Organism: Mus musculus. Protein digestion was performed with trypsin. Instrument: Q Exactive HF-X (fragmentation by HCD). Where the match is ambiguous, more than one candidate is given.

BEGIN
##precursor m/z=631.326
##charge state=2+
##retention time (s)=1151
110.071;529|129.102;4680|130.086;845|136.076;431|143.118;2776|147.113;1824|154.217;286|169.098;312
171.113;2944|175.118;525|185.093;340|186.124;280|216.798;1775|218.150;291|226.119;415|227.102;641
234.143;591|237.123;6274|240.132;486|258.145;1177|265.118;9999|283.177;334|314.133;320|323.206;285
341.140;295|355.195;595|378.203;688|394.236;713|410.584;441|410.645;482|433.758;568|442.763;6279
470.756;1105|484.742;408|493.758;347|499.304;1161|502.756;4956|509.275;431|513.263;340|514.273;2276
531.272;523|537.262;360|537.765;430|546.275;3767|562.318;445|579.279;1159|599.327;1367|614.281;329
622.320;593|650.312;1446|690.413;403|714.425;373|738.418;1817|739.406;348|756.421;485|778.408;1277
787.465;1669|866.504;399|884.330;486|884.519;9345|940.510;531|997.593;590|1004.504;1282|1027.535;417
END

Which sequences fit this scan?
AVSPEKAPM[+15.9949]TSK
Certainty: high

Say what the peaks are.
- 147.113: y1+ +K
- 234.143: y2+ +S
- 579.279: y5+ +PM[+15.9949]T
- 650.312: y6+ +A
- 778.408: y7+ +K
- 1004.504: y9+ +PE
- 502.756: y9++
- 546.275: y10++ +S
- 171.113: b2+ +AV
- 258.145: b3+ +S
- 355.195: b4+ +P
- 129.102: y1-H2O+
- 130.086: y1-NH3+
- 940.510: y9-CH4SO+
- 470.756: y9-CH4SO++
- 493.758: y9-H2O++
- 1027.535: y10-CH4SO+
- 514.273: y10-CH4SO++
- 537.262: y10-H2O++
- 537.765: y10-NH3++
- 240.132: b3-H2O+
- 143.118: a2+
- 599.327: precursor-CH4SO++
- 622.320: precursor-H2O++
- 314.133: int(SPE)

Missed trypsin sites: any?
n = 1; after K6.